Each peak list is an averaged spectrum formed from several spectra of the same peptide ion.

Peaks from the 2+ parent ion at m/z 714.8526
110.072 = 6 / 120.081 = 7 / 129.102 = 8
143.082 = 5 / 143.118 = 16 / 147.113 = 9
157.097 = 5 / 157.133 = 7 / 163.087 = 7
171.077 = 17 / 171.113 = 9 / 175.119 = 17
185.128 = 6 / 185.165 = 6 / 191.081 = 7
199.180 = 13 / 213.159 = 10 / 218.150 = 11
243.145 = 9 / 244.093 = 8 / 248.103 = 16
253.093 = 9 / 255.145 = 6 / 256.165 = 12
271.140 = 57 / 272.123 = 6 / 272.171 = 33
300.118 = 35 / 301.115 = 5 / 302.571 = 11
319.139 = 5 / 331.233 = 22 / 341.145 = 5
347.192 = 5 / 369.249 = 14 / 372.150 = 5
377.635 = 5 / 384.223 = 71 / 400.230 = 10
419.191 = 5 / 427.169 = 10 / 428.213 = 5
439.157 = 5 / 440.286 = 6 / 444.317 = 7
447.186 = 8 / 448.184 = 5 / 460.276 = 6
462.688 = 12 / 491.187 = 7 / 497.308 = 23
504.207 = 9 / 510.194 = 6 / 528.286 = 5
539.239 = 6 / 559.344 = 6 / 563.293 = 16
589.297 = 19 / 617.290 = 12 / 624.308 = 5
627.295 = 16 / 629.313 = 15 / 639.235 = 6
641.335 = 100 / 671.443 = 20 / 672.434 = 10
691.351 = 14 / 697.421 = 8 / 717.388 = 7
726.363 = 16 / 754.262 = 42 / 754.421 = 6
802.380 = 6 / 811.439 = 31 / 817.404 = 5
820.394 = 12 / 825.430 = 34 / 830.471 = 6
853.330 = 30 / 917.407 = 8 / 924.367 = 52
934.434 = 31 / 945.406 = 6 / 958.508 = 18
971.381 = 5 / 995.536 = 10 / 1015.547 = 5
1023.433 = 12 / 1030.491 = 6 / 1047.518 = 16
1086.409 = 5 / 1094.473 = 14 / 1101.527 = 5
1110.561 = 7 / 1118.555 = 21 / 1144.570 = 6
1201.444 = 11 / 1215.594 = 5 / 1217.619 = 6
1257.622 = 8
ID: (carb)-FGADGIVVSNHGGR - 90%
PTMs: carbamylation on the N-terminus
Theoretical neutral mass: 1427.6906 Da
Explained intensity: 12%
Bonds covered: 9 of 13
Source protein: L-lactate dehydrogenase (lldD, P33232)
Protein positions: 265-278
Taxon: Escherichia coli
Peak assignments:
| m/z | ion |
|---|---|
| 110.072 | Imm-H |
| 120.081 | Imm-F |
| 163.087 | a1 |
| 175.119 | y1 |
| 191.081 | b1 |
| 248.103 | b2 |
| 319.139 | b3 |
| 491.187 | b5 |
| 627.295 | y6 |
| 726.363 | y7 |
| 825.430 | y8 |
| 995.536 | y10 |
| 1110.561 | y11 |

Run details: Sample organism: Escherichia coli. Fragmentation was carried out by HCD.